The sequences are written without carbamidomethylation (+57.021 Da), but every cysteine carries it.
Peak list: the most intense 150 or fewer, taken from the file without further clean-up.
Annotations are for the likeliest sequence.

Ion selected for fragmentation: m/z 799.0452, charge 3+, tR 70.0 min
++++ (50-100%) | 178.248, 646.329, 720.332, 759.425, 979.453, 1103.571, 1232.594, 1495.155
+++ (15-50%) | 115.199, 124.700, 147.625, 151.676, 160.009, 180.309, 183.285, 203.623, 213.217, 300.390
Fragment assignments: y6+ at 646.329 | y7+ at 759.425 | y11+ at 1103.571 | y12+ at 1232.594
ID: ATDQVTLM[+15.9949]ASEEGGTEIEEVAAK
Match confidence: tentative
Could also be: none found
Precursor neutral mass: 2394.114 Da

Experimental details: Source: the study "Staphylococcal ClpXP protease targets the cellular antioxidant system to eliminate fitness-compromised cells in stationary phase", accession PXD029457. Sample species: Staphylococcus aureus. The peptides result from digestion with trypsin. The mass spectrometer used for acquisition was Orbitrap Fusion Lumos.